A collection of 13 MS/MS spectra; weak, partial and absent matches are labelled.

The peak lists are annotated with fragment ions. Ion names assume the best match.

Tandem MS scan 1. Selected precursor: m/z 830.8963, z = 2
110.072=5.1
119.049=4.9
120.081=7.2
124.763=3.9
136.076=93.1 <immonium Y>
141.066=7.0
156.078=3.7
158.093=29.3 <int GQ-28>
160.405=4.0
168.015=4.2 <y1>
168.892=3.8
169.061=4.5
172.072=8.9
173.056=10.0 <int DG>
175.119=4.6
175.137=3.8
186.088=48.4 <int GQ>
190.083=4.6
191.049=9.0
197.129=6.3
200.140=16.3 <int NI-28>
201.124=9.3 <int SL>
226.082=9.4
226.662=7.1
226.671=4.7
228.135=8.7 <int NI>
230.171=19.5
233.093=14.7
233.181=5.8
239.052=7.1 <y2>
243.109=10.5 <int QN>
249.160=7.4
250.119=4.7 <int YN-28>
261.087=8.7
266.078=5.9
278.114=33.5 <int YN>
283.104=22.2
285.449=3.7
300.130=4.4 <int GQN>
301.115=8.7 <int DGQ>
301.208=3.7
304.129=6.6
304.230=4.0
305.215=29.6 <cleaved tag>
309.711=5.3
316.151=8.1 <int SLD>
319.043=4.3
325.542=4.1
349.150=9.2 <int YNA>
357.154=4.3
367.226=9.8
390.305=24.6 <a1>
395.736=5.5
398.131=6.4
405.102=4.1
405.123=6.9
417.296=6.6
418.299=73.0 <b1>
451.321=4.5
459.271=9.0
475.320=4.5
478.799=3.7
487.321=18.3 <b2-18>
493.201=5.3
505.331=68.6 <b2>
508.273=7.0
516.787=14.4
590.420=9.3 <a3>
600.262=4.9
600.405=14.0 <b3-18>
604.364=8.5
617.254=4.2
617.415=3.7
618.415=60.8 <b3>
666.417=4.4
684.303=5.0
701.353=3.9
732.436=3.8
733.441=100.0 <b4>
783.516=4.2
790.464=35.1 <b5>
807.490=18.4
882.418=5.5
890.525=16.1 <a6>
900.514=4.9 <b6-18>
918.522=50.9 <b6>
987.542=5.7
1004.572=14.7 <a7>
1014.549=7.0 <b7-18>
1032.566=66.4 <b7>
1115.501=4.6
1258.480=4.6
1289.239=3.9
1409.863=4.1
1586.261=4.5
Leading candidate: [+304.2071]-LSLDGQNIYNAC[+45.9877] (99%)
Protein match: Polypyrimidine tract-binding protein 1 (PTBP1, P26599); Residues: 239-250; Residues whose order the peaks leave open: I8-N10

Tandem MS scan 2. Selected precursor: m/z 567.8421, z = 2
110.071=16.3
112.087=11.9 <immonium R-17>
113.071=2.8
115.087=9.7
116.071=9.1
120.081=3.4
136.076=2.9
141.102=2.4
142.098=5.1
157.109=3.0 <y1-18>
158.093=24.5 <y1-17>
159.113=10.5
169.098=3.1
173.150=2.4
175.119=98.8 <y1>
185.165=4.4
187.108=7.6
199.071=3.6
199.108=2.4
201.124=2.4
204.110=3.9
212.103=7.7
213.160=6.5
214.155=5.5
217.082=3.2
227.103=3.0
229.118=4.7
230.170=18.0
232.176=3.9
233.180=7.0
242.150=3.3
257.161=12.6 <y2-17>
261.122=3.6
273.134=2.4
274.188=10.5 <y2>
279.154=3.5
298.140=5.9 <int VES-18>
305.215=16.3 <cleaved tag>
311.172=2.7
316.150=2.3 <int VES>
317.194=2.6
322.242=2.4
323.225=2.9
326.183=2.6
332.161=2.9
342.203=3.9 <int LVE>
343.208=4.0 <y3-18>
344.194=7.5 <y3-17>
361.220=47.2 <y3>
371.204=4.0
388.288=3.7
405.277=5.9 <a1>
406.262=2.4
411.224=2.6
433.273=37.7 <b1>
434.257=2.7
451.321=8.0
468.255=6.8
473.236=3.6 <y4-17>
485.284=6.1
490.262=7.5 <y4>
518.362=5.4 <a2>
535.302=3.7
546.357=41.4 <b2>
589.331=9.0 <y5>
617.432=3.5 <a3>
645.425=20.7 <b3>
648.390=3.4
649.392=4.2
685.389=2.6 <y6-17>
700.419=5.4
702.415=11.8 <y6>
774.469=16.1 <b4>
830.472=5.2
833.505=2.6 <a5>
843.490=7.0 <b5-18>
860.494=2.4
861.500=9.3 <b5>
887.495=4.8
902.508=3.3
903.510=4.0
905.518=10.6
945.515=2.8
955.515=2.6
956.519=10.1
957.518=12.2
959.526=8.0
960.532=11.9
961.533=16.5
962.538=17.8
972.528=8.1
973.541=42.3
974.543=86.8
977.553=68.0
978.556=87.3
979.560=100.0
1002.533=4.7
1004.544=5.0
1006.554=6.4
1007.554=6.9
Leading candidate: [+304.2071]-QLVESVR (99%)
Protein match: Ribonuclease inhibitor (RNH1, P13489); Residues: 417-423; Residues whose order the peaks leave open: none

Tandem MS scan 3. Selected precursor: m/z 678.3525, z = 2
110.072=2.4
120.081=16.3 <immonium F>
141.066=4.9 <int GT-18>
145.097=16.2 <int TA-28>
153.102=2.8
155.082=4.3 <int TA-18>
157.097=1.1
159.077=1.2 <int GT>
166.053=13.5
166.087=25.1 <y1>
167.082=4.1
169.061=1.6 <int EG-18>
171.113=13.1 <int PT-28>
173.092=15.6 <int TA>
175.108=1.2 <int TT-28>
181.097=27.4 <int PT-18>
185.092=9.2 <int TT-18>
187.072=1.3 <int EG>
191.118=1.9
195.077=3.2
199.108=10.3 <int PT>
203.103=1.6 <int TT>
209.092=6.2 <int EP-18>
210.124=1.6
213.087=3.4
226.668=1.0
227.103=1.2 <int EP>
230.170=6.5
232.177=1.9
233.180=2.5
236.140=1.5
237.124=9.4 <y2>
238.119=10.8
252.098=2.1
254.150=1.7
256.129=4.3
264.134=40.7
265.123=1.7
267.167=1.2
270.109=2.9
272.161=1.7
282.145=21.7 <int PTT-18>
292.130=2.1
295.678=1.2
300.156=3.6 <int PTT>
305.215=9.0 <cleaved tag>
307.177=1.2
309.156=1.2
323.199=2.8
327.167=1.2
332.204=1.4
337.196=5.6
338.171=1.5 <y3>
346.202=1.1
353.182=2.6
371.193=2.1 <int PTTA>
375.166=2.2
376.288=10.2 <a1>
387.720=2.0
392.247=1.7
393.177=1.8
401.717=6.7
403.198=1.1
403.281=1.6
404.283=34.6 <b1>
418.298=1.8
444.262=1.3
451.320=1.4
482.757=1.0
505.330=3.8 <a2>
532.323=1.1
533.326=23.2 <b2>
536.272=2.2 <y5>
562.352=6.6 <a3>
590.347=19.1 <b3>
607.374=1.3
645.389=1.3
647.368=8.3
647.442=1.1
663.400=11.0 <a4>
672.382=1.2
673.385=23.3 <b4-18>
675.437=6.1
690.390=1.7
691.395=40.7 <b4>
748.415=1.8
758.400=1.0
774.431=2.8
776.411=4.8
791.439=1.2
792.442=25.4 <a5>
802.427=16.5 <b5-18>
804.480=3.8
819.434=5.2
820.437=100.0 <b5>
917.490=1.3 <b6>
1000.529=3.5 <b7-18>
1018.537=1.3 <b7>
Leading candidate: [+304.2071]-VEGTEPTTAF (99%)
Protein match: Nucleolin (NCL, P19338); Residues: 298-307; Residues whose order the peaks leave open: none

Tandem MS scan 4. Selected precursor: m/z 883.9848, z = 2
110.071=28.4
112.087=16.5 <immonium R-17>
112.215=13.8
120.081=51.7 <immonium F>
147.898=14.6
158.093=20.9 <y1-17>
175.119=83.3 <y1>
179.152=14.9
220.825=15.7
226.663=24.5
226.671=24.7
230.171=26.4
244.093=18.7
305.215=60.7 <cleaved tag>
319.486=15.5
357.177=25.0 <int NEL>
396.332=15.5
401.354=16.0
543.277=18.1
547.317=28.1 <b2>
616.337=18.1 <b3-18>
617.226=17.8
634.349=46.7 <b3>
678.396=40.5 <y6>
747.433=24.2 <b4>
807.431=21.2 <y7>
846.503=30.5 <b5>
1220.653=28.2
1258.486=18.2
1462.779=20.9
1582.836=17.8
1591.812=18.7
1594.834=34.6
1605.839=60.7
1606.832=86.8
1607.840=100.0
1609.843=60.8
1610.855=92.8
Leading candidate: [+304.2071]-NQSLVNELAFTAR (99%)
Protein match: Delta(3,5)-Delta(2,4)-dienoyl-CoA isomerase, mitochondrial (ECH1, Q13011); Residues: 218-230; Residues whose order the peaks leave open: N1-Q2, L8-A12

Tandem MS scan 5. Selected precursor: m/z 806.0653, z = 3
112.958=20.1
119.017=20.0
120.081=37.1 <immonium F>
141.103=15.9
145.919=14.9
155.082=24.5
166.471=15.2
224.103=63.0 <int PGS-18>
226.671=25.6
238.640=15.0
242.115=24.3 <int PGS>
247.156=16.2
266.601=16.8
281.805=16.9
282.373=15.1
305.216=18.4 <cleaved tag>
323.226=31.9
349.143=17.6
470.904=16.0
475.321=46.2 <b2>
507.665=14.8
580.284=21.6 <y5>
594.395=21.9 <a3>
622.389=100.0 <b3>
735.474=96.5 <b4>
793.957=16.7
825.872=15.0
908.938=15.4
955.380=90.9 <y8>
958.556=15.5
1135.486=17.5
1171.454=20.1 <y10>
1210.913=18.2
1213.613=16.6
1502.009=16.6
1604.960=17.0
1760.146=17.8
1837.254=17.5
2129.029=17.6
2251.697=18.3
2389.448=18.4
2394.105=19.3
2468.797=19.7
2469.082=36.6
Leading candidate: [+304.2071]-GLFLPGSVGITDPC[+45.9877]ESGNFR (90%)
Protein match: Interleukin enhancer-binding factor 2 (ILF2, Q12905); Residues: 278-297; Residues whose order the peaks leave open: G1-L2, P5-I10, T11-D12, P13-E15, S16-R20

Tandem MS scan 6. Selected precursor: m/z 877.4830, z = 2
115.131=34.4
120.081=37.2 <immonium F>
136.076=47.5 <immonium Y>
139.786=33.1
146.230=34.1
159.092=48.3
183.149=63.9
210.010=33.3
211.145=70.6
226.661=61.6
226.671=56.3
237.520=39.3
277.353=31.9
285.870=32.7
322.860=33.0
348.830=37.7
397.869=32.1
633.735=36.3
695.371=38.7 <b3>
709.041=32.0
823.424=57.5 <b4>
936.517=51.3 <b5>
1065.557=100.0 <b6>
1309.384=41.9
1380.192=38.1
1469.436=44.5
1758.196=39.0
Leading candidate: [+304.2071]-FNEQIEPIYALL (70%)

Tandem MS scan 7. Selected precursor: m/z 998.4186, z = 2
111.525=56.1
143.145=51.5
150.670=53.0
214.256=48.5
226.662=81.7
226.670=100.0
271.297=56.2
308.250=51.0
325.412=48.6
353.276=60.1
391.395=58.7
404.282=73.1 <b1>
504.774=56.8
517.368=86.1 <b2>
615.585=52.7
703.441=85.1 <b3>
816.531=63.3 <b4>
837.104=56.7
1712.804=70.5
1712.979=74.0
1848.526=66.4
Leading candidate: [+304.2071]-VLWLADC[+45.9877]DVSDSSC[+45.9877]S (70%)

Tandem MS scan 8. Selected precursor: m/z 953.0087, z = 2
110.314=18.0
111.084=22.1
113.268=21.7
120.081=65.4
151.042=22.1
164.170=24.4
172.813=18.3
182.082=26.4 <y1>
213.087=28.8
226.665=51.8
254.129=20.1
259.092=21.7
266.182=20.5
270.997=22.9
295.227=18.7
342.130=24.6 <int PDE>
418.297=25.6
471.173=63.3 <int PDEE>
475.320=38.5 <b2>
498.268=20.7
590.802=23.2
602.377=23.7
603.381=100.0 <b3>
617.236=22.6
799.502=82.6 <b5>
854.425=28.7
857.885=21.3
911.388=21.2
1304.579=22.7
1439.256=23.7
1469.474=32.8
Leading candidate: [+304.2071]-GLQPVPDEEVIELY (65%)

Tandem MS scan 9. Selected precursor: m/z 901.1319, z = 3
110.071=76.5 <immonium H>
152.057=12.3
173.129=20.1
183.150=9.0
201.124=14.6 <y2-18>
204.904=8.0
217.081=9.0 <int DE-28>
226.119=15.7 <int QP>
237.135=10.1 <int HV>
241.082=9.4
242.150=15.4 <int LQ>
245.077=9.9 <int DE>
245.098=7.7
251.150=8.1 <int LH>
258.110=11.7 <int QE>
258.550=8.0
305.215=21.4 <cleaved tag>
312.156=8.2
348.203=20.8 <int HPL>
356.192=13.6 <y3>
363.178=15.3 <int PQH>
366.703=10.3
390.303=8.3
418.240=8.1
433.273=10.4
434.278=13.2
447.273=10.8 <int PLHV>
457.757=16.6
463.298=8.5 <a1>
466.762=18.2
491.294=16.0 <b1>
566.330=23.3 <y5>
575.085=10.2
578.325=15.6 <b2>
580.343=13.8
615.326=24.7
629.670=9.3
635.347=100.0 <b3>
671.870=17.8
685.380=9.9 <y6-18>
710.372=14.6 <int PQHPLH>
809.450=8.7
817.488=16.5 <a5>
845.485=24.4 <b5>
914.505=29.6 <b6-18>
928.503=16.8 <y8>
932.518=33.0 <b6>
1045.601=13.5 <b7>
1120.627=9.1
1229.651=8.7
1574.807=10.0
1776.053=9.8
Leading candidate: [+304.2071]-WSGPLSLQEVDEQPQHPLHVT (90%)
Protein match: Phosphatidylethanolamine-binding protein 1 (PEBP1, P30086); Residues: 8-28; Residues whose order the peaks leave open: P4-L5, Q8-Q13, P14-H16, P17-L18, H19-T21

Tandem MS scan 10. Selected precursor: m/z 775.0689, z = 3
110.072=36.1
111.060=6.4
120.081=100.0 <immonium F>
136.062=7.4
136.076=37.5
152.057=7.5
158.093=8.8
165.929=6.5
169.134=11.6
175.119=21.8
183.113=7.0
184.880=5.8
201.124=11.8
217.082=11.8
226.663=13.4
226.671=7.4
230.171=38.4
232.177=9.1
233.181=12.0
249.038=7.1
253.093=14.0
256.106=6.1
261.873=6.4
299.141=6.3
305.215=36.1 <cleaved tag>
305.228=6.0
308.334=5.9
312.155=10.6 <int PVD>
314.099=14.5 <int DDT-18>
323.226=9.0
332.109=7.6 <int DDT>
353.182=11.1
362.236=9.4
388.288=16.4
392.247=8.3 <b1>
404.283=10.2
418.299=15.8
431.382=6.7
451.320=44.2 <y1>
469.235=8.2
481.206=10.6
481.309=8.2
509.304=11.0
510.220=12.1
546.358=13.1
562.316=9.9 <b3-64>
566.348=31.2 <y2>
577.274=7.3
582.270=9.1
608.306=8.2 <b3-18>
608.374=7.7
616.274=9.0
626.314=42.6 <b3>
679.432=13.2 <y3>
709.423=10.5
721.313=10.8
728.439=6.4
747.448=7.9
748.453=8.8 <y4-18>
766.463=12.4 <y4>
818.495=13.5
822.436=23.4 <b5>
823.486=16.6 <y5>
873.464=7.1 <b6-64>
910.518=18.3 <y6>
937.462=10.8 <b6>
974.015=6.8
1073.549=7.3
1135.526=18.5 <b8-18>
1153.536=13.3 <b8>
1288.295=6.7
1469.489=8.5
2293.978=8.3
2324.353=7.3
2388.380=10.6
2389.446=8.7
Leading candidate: [+304.2071]-SM[+15.9949]SPVDDTFISGSLDK[+304.2071] (99%)
Protein match: WD repeat-containing protein 82 (WDR82, Q6UXN9); Residues: 114-129; Residues whose order the peaks leave open: M2-S3, P4-V5, D7-T8, F9-I10

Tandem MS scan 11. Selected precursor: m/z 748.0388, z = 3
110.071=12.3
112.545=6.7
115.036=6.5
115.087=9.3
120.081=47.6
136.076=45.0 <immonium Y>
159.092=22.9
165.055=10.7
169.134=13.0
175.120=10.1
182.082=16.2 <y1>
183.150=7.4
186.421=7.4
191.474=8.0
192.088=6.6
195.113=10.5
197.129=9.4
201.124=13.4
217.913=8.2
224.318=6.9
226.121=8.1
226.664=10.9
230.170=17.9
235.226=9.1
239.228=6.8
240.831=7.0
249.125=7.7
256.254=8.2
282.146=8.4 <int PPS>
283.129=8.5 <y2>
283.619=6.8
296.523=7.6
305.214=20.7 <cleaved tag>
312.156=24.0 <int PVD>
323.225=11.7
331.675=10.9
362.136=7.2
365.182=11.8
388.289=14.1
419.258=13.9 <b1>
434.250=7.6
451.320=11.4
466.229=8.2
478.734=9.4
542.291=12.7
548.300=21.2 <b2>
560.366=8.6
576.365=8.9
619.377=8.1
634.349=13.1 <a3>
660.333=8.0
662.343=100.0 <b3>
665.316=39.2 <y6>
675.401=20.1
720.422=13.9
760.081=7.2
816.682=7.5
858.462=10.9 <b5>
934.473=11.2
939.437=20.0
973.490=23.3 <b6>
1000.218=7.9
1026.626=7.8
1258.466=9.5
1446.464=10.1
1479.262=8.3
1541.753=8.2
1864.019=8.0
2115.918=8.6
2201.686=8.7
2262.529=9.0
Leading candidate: [+304.2071]-NENPVDYTVQIPPSTTY (99%)
Protein match: Interleukin enhancer-binding factor 3 (ILF3, Q12906); Residues: 349-365; Residues whose order the peaks leave open: P4-V5, Y7-I11, P12-T15

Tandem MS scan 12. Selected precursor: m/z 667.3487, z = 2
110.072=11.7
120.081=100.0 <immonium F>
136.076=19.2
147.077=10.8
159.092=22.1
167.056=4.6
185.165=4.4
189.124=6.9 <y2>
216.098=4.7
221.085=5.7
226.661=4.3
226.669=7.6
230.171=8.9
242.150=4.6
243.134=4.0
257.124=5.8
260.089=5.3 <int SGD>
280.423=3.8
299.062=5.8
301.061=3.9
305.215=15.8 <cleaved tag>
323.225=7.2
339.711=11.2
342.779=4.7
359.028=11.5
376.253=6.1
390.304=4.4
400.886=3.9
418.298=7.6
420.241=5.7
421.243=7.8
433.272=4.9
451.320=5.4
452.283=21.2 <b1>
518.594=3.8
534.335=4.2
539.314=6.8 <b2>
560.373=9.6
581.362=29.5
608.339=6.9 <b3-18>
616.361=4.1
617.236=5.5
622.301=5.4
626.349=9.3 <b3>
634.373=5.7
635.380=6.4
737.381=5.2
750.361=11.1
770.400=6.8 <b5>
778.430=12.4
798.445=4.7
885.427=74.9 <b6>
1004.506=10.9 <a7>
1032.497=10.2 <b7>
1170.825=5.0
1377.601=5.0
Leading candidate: [+304.2071]-FSSSGDFLVA (99%)
Protein match: U3 small nucleolar RNA-interacting protein 2 (RRP9, O43818); Residues: 429-438; Residues whose order the peaks leave open: S4-G5, V9-A10

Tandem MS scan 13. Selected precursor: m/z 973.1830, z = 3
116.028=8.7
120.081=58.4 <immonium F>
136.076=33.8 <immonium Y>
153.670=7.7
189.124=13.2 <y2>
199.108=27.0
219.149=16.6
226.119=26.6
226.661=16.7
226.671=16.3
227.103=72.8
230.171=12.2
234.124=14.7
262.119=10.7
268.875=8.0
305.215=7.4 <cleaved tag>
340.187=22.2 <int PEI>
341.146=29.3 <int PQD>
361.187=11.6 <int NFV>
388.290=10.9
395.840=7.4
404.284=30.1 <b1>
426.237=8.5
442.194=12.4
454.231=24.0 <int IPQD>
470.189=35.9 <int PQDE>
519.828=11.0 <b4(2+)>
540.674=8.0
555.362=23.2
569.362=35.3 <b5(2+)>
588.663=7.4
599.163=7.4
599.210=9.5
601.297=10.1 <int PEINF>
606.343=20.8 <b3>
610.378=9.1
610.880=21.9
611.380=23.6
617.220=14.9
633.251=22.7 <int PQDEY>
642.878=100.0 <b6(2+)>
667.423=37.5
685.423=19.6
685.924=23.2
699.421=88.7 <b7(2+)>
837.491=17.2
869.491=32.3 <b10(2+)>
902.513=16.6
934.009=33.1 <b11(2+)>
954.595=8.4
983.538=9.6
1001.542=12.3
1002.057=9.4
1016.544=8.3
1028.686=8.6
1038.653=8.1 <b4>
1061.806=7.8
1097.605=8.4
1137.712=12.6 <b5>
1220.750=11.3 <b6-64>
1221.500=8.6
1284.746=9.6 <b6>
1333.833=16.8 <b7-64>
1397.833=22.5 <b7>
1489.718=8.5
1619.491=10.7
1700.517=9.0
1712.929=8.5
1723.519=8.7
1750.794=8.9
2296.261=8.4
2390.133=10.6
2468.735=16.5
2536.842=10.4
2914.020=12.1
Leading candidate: [+304.2071]-VSDK[+304.2071]VM[+15.9949]IPQDEYPEINFVGL (90%)
Protein match: Splicing factor 1 (SF1, Q15637); Residues: 136-155; Residues whose order the peaks leave open: S2-D3, P8-D10, Y12-V18, G19-L20

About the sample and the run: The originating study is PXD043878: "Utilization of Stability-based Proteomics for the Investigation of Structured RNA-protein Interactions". Sample from Homo sapiens. The sample: strain: LNCaP; material: nuclear lysate. The peptides result from digestion with trypsin. Instrument: Orbitrap Exploris 480; fragmentation: HCD.